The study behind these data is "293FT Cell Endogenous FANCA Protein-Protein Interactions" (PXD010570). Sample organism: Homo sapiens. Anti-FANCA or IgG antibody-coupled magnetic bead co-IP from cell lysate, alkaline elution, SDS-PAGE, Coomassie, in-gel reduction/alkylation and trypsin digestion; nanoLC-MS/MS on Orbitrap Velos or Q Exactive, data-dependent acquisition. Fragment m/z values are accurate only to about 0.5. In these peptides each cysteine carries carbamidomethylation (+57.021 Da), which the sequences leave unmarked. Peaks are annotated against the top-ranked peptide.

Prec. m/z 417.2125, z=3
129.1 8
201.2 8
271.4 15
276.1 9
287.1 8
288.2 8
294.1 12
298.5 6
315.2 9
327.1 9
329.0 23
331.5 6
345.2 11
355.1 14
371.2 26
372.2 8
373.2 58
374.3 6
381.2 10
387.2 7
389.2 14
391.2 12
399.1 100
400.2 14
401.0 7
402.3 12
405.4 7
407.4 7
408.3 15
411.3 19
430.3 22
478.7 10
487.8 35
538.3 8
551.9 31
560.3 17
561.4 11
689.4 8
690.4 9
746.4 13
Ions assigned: 276.1 = y2, 560.3 = y4, 689.4 = y5, 345.2 = y5^2+, 315.2 = b3, 690.4 = b6, 487.8 = b8^2+, 551.9 = b9^2+, 129.1 = y1-H2O, 387.2 = y3-NH3, 287.1 = a3, 411.3 = prec-H2O^3+
Ranked matches:
#1 LNSM[Oxidation]VERQEK (more likely than not)